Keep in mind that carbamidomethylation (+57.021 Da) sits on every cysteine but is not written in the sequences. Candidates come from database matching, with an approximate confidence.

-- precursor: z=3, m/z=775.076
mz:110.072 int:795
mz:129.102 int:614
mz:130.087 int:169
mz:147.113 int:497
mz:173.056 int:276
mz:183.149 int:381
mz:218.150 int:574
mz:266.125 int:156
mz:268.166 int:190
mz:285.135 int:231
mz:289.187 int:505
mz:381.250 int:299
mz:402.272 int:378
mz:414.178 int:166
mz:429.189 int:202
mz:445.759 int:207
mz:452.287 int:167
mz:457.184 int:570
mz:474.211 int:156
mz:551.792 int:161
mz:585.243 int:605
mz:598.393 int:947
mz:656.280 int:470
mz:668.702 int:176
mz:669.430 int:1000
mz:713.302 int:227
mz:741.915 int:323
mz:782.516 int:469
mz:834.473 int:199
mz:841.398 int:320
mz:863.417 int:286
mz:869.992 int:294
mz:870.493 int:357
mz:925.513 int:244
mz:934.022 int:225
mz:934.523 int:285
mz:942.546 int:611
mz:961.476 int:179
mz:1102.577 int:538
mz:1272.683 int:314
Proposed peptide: [+43.0058]-EFHQAGKPIGLCCIAPVLAAK 0.99
Mods: carbamylation on the N-terminus
Elemental formula: C103H167N29O28S2
Explained intensity: 94%
Source protein: Glutamine amidotransferase-like class 1 domain-containing protein 3, mitochondrial (GATD3, P0DPI2)
Residues: 165-185
Residues whose order the peaks leave open: P8-I9, G10-L11, P16-V17
Explained peaks:
mz:110.072 int:795 imm(H)
mz:129.102 int:614 y1-H2O
mz:130.087 int:169 y1-NH3
mz:147.113 int:497 y1
mz:173.056 int:276 b1
mz:183.149 int:381 unknown
mz:218.150 int:574 y2
mz:266.125 int:156 HQ internal
mz:268.166 int:190 PIG internal
mz:285.135 int:231 FH internal
mz:289.187 int:505 y3
mz:381.250 int:299 PIGL internal
mz:402.272 int:378 y4
mz:414.178 int:166 unknown
mz:429.189 int:202 a3
mz:445.759 int:207 unknown
mz:452.287 int:167 PVLAA internal
mz:457.184 int:570 b3
mz:474.211 int:156 unknown
mz:551.792 int:161 y10²⁺
mz:585.243 int:605 b4
mz:598.393 int:947 y6
mz:656.280 int:470 b5
mz:668.702 int:176 y19³⁺
mz:669.430 int:1000 y7
mz:713.302 int:227 b6
mz:741.915 int:323 y14²⁺
mz:782.516 int:469 y8
mz:834.473 int:199 y16²⁺
mz:841.398 int:320 b7
mz:863.417 int:286 b15²⁺
mz:869.992 int:294 y17²⁺
mz:870.493 int:357 y17²⁺+i
mz:925.513 int:244 y9-NH3
mz:934.022 int:225 y18²⁺
mz:934.523 int:285 y18²⁺+i
mz:942.546 int:611 y9
mz:961.476 int:179 b17²⁺
mz:1102.577 int:538 y10
mz:1272.683 int:314 y12

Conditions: Source organism: Homo sapiens. Sample details: clinical group: histologically normal; time: adult; material: CD4+ T cells; extract: basic reversed-phase peptide fractionation; method: basic reversed-phase fractionation, LTQ Orbitrap Velos; fraction: 01. The protein sample was treated with trypsin for digestion. Which fragmentation method? HCD.